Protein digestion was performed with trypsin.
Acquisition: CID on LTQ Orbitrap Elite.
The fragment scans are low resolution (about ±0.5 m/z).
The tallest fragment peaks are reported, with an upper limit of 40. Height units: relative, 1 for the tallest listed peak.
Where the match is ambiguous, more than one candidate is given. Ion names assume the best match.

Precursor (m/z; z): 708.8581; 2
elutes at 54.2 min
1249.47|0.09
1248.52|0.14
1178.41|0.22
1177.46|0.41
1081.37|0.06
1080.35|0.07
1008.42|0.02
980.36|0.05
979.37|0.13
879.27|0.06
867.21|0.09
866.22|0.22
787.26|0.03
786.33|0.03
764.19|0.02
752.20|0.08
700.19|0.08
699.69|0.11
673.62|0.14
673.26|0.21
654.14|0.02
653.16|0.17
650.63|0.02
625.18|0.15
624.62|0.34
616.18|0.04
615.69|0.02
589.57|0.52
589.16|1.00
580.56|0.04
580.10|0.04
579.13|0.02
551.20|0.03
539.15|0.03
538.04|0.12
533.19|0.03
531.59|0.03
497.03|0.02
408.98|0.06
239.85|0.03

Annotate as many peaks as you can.
239.85 -> b3, 408.98 -> y3, 531.59 -> y9-H2O^2+, 533.19 -> b6-H2O, 538.04 -> y4, 539.15 -> y4 M+1, 551.20 -> b6, 580.10 -> y10-H2O^2+, 589.16 -> y10^2+, 615.69 -> y11-H2O^2+, 624.62 -> y11^2+, 653.16 -> y5, 654.14 -> y5 M+1, 673.26 -> y12^2+, 699.69 -> prec-H2O^2+, 752.20 -> y6, 764.19 -> b8, 866.22 -> y7, 867.21 -> y7 M+1, 879.27 -> b9, 979.37 -> y8, 1008.42 -> b10, 1080.35 -> y9, 1081.37 -> y9 M+1, 1177.46 -> y10, 1178.41 -> y10 M+1, 1248.52 -> y11, 1249.47 -> y11 M+1

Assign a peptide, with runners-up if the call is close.
APAPTINVDESFR
Probability correct: 99%
Alternatives: nothing close

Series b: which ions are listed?
b3, b6, b8, b9 and b10.

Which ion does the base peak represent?
For m/z 589.16, the assignment is y10^2+: the last 10 residues (PTINVDESFR), charge 2+.

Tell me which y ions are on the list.
y3, y4, y5, y6, y7, y8, y9, y10, y11 and y12.

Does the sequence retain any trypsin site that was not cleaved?
Missed sites: 0.